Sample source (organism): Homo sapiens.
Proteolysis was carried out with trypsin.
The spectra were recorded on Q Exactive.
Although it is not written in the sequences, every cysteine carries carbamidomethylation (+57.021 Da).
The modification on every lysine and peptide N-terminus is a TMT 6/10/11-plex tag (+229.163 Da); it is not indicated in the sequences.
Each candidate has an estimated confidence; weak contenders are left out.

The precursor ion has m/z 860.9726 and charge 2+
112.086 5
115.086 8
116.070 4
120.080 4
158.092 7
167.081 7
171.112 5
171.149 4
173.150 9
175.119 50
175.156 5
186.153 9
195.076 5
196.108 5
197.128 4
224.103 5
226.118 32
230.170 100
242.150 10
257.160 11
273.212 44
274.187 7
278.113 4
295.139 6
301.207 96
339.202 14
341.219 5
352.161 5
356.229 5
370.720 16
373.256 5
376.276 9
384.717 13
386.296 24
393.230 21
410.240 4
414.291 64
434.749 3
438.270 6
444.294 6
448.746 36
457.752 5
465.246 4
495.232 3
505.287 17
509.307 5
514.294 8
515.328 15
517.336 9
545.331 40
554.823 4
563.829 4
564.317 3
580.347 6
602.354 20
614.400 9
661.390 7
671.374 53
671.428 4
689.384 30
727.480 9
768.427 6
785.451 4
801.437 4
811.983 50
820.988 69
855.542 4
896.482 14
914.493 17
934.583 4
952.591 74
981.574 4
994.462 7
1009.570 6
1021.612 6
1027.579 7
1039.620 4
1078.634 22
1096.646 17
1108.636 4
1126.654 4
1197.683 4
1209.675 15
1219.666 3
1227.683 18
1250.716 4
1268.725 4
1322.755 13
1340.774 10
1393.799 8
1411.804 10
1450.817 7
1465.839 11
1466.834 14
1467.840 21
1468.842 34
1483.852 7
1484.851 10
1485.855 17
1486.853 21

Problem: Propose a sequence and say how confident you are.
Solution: ALMGS(ph)PQLVAAVVR (prob. 0.99)

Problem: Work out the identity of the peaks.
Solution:
| m/z | ion |
|---|---|
| 175.119 | y1 |
| 274.187 | y2 |
| 373.256 | y3 |
| 444.294 | y4 |
| 515.328 | y5 |
| 614.400 | y6 |
| 727.480 | y7 |
| 855.542 | y8 |
| 952.591 | y9 |
| 301.207 | b1 |
| 414.291 | b2 |
| 545.331 | b3 |
| 602.354 | b4 |
| 994.462 | b7 |
| 158.092 | y1-NH3 |
| 257.160 | y2-NH3 |
| 356.229 | y3-NH3 |
| 1021.612 | y10-H3PO4 |
| 1078.634 | y11-H3PO4 |
| 1209.675 | y12-H3PO4 |
| 1322.755 | y13-H3PO4 |
| 671.374 | b5-H3PO4 |
| 768.427 | b6-H3PO4 |
| 896.482 | b7-H3PO4 |
| 1009.570 | b8-H3PO4 |
| 1108.636 | b9-H3PO4 |
| 1250.716 | b11-H3PO4 |
| 273.212 | a1 |
| 386.296 | a2 |
| 517.336 | a3 |
| 811.983 | precursor-H3PO4 2+ |
| 171.112 | internal-VA |
| 226.118 | internal-PQ |
| 242.150 | internal-QL |
| 339.202 | internal-PQL |
| 341.219 | internal-QLV |
| 438.270 | internal-PQLV |
| 509.307 | internal-PQLVA |
| 580.347 | internal-PQLVAA |
| 112.086 | R-NH3 immonium |
| 230.170 | cleaved tag |

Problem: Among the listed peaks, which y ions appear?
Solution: y1, y2, y3, y4, y5, y6, y7, y8 and y9.

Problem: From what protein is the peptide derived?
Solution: Junction plakoglobin (JUP, P14923), residues 178 to 191.

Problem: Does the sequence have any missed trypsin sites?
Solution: None present.

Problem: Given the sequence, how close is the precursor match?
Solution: Theoretical m/z = 860.9728, thus error = -0.2 ppm.